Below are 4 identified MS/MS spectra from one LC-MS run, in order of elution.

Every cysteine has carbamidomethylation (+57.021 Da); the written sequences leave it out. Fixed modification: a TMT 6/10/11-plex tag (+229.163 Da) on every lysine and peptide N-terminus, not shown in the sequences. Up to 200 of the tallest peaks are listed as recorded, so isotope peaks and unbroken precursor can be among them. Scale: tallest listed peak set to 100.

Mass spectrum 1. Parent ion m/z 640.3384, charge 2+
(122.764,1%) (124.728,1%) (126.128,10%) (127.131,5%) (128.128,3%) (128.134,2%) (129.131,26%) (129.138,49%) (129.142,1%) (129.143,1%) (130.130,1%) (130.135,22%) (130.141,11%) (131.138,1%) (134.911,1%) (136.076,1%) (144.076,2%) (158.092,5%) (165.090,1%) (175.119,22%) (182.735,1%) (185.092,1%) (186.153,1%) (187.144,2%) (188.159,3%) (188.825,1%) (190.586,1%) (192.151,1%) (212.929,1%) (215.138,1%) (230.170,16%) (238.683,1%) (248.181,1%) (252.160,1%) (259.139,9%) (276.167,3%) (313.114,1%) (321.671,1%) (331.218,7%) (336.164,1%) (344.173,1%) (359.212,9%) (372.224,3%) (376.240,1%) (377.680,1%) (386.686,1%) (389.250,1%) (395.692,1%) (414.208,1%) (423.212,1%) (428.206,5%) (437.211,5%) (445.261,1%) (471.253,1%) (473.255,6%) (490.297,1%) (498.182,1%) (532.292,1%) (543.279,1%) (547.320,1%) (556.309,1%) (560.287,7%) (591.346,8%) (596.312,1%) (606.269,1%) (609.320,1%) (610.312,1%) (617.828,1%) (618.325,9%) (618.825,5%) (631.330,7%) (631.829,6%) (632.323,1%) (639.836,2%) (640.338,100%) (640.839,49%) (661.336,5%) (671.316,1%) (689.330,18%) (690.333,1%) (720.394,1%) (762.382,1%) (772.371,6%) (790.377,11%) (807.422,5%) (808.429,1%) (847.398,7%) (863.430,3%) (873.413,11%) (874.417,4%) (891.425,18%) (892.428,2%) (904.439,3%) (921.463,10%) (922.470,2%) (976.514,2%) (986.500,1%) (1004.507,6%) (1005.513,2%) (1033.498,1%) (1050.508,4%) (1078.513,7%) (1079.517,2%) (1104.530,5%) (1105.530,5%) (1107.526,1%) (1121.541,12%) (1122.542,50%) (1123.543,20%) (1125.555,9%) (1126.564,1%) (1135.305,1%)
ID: ENSETTLTR (99%)
PTMs: only the fixed ones
Precursor error: +0.3 ppm
Share of listed intensity explained: 73%
Order taken from the database: none
Annotated peaks: 640.338 [prec++], 640.839 [prec++ isotope], 129.138 [reporter], 129.131 [reporter], 175.119 [y1], 130.135 [reporter], 891.425 [b6], 689.330 [b4], 230.170 [whole tag], 130.141 [reporter], 873.413 [b6-H2O], 790.377 [b5], 921.463 [y8], 126.128 [reporter], 259.139 [y2-NH3], 359.212 [b1], 591.346 [y5], 631.330 [prec-H2O++], 560.287 [b3], 331.218 [a1], 1004.507 [b7], 631.829 [prec-H2O++ isotope], 473.255 [b2], 772.371 [b5-H2O], 158.092 [y1-NH3], 661.336 [a4], 127.131 [reporter], 807.422 [y7], 874.417 [b6-H2O isotope], 904.439 [y8-NH3], 128.128 [reporter], 372.224 [y3-NH3], 863.430 [a6], 276.167 [y2], 922.470 [y8 isotope], 892.428 [b6 isotope], 187.144 [TL-CO internal], 976.514 [a7], 128.134 [reporter], 1005.513 [b7 isotope], 986.500 [b7-H2O], 532.292 [a3], 389.250 [y3], 762.382 [a5], 445.261 [a2], 131.138 [reporter], 215.138 [TL internal], 690.333 [b4 isotope], 720.394 [y6], 808.429 [y7 isotope], 490.297 [y4], 671.316 [b4-H2O], 130.130 [reporter], 129.143 [reporter], 129.142 [reporter]

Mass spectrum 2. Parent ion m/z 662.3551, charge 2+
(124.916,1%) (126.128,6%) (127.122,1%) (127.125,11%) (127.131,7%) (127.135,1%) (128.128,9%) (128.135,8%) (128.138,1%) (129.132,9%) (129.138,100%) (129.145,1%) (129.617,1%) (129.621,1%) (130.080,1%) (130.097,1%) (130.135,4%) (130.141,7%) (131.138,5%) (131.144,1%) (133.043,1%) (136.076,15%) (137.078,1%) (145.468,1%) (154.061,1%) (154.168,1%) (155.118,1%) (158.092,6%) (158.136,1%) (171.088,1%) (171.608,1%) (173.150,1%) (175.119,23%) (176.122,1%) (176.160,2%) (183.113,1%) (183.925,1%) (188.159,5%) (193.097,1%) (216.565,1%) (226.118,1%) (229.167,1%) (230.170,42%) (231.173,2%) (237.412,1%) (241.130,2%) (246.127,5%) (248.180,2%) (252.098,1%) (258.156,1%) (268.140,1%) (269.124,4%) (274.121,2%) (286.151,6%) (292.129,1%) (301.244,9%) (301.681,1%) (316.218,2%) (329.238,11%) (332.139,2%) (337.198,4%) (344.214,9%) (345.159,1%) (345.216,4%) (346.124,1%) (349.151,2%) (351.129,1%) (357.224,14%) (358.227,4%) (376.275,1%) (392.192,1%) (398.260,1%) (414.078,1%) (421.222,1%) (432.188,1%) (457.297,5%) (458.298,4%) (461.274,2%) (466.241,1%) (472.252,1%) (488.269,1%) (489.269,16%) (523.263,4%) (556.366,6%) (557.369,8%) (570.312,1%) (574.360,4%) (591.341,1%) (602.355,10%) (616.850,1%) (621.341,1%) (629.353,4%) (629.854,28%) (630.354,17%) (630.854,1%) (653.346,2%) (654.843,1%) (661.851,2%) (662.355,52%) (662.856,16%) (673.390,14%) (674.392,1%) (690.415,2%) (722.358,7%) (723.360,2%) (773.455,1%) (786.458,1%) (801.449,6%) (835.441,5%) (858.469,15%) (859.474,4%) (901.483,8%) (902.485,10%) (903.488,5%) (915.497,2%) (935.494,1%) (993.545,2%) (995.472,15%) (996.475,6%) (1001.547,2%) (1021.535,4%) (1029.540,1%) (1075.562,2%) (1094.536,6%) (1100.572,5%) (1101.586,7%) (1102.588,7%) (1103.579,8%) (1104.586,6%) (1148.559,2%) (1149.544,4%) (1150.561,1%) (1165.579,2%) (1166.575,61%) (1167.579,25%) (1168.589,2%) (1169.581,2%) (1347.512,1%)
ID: VCIAQGYQR (99%)
PTMs: only the fixed ones
Precursor error: -0.9 ppm
Share of listed intensity explained: 58%
Order taken from the database: none
Annotated peaks: 129.138 [reporter], 662.355 [prec++], 230.170 [whole tag], 175.119 [y1], 662.856 [prec++ isotope], 489.269 [b2], 858.469 [b6], 995.472 [y8], 136.076 [Y immonium], 673.390 [b4], 329.238 [b1], 127.125 [reporter], 602.355 [b3], 301.244 [a1], 129.132 [reporter], 128.128 [reporter], 128.135 [reporter], 722.358 [y6], 130.141 [reporter], 127.131 [reporter], 126.128 [reporter], 801.449 [b5], 996.475 [y8 isotope], 286.151 [y2-NH3], 158.092 [y1-NH3], 131.138 [reporter], 835.441 [y7], 130.135 [reporter], 574.360 [a3], 859.474 [b6 isotope], 1021.535 [b7], 523.263 [y4], 349.151 [QGY internal], 461.274 [a2], 993.545 [a7], 231.173 [whole tag isotope], 723.360 [y6 isotope], 653.346 [prec-H2O++], 345.159 [CIA internal], 674.392 [b4 isotope], 773.455 [a5], 129.145 [reporter], 466.241 [y3], 133.043 [C(cam) immonium], 176.122 [y1 isotope], 128.138 [reporter], 137.078 [Y immonium isotope], 127.135 [reporter], 127.122 [reporter], 131.144 [reporter]

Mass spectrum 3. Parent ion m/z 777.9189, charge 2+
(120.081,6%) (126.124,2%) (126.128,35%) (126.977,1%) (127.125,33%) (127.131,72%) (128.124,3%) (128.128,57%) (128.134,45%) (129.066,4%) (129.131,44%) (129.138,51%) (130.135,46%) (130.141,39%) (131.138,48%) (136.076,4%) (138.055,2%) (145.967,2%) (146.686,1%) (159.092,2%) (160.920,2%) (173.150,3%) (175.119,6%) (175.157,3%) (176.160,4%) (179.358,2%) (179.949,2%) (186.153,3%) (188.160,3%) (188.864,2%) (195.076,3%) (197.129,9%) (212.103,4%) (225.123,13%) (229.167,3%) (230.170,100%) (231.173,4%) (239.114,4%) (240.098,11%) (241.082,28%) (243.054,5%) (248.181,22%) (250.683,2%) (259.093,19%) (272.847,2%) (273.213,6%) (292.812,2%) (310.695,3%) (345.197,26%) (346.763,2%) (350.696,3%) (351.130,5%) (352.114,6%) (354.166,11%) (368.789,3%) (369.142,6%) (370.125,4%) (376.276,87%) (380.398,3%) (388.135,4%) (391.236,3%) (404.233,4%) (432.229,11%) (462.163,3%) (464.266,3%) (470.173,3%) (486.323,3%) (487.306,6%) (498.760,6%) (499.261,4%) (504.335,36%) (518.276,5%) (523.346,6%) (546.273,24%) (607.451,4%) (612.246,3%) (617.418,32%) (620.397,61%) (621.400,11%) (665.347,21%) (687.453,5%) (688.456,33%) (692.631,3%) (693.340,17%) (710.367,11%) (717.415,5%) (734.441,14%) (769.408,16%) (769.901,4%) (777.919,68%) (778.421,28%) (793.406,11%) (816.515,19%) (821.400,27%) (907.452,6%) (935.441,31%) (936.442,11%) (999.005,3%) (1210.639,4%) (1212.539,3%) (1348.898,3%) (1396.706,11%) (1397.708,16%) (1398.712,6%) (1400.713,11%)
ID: DSNFQNPFK (99%)
PTMs: only the fixed ones
Precursor error: -0.7 ppm
Share of listed intensity explained: 70%
Order taken from the database: none
Annotated peaks: 230.170 [whole tag], 376.276 [y1], 127.131 [reporter], 777.919 [prec++], 620.397 [y3], 128.128 [reporter], 129.138 [reporter], 131.138 [reporter], 130.135 [reporter], 128.134 [reporter], 129.131 [reporter], 130.141 [reporter], 126.128 [reporter], 127.125 [reporter], 935.441 [b6], 778.421 [prec++ isotope], 821.400 [b5], 345.197 [b1], 546.273 [b3], 665.347 [a4], 693.340 [b4], 769.408 [prec-NH3++], 734.441 [y4], 936.442 [b6 isotope], 793.406 [a5], 621.400 [y3 isotope], 432.229 [b2], 523.346 [y2], 120.081 [F immonium], 907.452 [a6], 518.276 [a3], 717.415 [y4-NH3], 1210.639 [y8], 404.233 [a2], 231.173 [whole tag isotope], 128.124 [reporter], 126.124 [reporter]

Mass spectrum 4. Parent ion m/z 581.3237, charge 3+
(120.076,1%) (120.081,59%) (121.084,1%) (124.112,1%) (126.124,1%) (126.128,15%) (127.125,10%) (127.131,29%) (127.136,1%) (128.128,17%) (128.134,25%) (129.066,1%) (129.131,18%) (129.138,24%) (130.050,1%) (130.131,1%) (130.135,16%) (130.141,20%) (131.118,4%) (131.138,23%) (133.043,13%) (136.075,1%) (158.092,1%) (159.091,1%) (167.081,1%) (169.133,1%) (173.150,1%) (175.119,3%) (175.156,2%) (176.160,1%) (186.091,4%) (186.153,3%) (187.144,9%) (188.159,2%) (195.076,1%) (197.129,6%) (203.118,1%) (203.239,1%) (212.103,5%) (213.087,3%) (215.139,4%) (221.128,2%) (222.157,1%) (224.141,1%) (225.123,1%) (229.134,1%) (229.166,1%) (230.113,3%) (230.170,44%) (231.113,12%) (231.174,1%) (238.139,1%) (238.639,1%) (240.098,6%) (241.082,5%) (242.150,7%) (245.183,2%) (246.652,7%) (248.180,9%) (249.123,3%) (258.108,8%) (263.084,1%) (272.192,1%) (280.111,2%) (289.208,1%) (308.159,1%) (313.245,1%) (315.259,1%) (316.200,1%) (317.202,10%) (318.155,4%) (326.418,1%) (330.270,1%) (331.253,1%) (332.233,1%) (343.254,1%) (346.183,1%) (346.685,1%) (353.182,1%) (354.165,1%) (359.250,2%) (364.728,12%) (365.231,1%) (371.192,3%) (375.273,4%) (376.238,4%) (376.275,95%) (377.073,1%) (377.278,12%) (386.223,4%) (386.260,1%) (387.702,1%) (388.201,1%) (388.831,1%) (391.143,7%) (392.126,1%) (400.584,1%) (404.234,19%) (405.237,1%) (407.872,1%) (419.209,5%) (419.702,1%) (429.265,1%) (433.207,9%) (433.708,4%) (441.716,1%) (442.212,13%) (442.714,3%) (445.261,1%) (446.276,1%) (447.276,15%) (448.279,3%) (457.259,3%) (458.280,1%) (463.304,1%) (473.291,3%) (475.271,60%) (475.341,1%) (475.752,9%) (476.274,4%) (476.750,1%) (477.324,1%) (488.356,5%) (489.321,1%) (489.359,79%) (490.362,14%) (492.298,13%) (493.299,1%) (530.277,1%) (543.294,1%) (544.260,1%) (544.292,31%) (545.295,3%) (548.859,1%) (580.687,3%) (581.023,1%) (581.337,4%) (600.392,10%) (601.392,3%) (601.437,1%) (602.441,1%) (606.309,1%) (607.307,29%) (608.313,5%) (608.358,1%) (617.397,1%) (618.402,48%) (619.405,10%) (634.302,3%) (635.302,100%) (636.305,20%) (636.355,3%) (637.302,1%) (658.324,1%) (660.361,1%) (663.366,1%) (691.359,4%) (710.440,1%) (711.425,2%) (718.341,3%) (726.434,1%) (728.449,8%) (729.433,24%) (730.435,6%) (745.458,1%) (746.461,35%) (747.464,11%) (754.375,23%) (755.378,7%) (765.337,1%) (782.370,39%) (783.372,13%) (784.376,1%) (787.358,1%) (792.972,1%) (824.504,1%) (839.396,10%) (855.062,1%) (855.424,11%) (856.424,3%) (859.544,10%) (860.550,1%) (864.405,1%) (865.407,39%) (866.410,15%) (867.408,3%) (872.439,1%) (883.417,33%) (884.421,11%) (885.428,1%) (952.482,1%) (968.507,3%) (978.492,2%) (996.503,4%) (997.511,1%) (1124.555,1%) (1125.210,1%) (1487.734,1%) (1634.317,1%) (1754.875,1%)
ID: SSACFTLQELK (99%)
PTMs: only the fixed ones
Precursor error: +0.4 ppm
Share of listed intensity explained: 82%
Order taken from the database: none
Annotated peaks: 635.302 [b4], 376.275 [y1], 489.359 [y2], 475.271 [b3], 120.081 [F immonium], 618.402 [y3], 230.170 [whole tag], 782.370 [b5], 865.407 [b6-H2O], 746.461 [y4], 883.417 [b6], 607.307 [a4], 127.131 [reporter], 128.134 [reporter], 729.433 [y4-NH3], 129.138 [reporter], 131.138 [reporter], 754.375 [a5], 130.141 [reporter], 636.305 [b4 isotope], 404.234 [b2], 129.131 [reporter], 128.128 [reporter], 130.135 [reporter], 866.410 [b6-H2O isotope], 126.128 [reporter], 447.276 [a3], 490.362 [y2 isotope], 133.043 [C(cam) immonium], 783.372 [b5 isotope], 364.728 [y4-H2O++], 231.113 [FT-H2O internal], 377.278 [y1 isotope], 747.464 [y4 isotope], 884.421 [b6 isotope], 855.424 [a6], 859.544 [y5], 127.125 [reporter], 317.202 [b1], 600.392 [y3-H2O], 619.405 [y3 isotope], 187.144 [TL-CO internal], 728.449 [y4-H2O], 258.108 [QE internal], 755.378 [a5 isotope], 242.150 [LQ internal], 730.435 [y4-NH3 isotope], 197.129 [TL-H2O internal], 240.098 [QE-H2O internal], 608.313 [a4 isotope], 476.274 [b3 isotope], 996.503 [b7], 376.238 [a2], 386.223 [b2-H2O], 215.139 [TL internal], 249.123 [FT internal], 371.192 [LQE internal], 856.424 [a6 isotope], 601.392 [y3-H2O isotope], 457.259 [b3-H2O], 968.507 [a7], 867.408 [b6-H2O 2nd isotope], 230.113 [QE-CO internal], 448.279 [a3 isotope], 245.183 [y2++], 359.250 [y1-NH3], 978.492 [b7-H2O], 221.128 [FT-CO internal], 121.084 [F immonium isotope], 231.174 [whole tag isotope], 365.231 [y4-H2O++ isotope], 289.208 [a1], 885.428 [b6 2nd isotope], 784.376 [b5 2nd isotope], 997.511 [b7 isotope], 1124.555 [b8], 130.131 [reporter], 353.182 [LQE-H2O internal], 127.136 [reporter], 860.550 [y5 isotope], 405.237 [b2 isotope], 126.124 [reporter]

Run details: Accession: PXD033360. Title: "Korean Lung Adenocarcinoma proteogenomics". Sample from Homo sapiens. Sample conditions: material: lung tissue; clinical group: never-smoker lung adenocarcinoma without EGFR or ALK alteration; extract: tryptic peptides, high-pH reversed-phase fraction, global proteome; fraction: 4. Cleaved with trypsin. Instrument used: Q Exactive. Fragmentation used: HCD.